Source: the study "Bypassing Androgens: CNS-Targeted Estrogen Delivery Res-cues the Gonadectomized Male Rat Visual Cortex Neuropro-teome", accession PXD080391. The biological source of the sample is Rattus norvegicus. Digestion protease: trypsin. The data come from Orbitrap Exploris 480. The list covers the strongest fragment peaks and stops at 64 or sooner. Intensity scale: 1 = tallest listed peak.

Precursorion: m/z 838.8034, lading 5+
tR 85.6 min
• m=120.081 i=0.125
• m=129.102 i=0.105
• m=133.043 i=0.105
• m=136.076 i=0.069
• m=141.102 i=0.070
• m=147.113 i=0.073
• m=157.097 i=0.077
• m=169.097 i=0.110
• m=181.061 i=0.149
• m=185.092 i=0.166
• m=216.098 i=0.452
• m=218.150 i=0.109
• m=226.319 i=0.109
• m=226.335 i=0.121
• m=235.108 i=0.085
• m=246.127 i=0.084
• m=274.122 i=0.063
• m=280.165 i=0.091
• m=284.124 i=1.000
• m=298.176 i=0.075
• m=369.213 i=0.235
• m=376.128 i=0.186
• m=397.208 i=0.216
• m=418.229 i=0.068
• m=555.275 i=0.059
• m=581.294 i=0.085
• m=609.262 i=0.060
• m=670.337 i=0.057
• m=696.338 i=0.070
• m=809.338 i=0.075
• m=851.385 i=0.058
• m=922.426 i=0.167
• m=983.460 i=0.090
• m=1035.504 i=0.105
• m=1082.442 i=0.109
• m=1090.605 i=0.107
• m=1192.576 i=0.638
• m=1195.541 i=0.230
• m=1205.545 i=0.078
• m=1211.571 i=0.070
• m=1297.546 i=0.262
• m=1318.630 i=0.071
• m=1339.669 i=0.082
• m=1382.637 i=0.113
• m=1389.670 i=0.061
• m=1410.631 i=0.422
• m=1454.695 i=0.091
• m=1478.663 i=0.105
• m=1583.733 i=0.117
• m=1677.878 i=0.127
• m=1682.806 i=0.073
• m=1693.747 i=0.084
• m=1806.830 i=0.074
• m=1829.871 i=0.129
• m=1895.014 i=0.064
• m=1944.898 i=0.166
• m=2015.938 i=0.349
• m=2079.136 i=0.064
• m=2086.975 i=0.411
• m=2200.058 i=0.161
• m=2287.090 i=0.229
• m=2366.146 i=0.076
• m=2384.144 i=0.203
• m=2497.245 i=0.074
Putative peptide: SQC(cam)LAEIEHDNIPADLPSIAADFVEDKEVC(cam)KNYAEAK
Certainty: 0.99
Chemical formula: C180H281N47O64S2
Monoisotopic mass: 4188.9620 Da
Error: +4.4 ppm
Backbone bonds with an ion: 22 of 36
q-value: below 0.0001
Protein match: Albumin (Alb, P02770)
Location: 311-347
Organism: Rattus norvegicus
Order not shown by the fragments: S1-Q2, L4-N11, P13-D15, E28-V29, C30-N32, A34-E35
Peak labels:
147.11  y(1)
218.15  y(2)
418.23  y(4)
581.29  y(5)
983.46  y(8)
1211.57  y(10)
1339.67  y(11)
670.34  y(11) 2+
1454.70  y(12)
1583.73  y(13)
1682.81  y(14)
1829.87  y(15)
1944.90  y(16)
2015.94  y(17)
2086.98  y(18)
2200.06  y(19)
2287.09  y(20)
2384.14  y(21)
1192.58  y(21) 2+
2497.25  y(22)
216.10  b(2)
376.13  b(3)
1297.55  b(11)
1410.63  b(12)
1693.75  b(15)
1806.83  b(16)
129.10  y(1)-H2O
2366.15  y(21)-H2O
1382.64  a(12)
141.10  internal PA-CO
157.10  internal PS-CO
169.10  internal PA
185.09  internal PS
235.11  internal YA
246.13  internal C(cam)L-CO
274.12  internal C(cam)L
280.17  internal LPS-H2O
284.12  internal PAD
298.18  internal LPS
369.21  internal PSIA
397.21  internal IPAD
555.28  internal PSIAAD
120.08  Imm-F
133.04  Imm-C(cam)
136.08  Imm-Y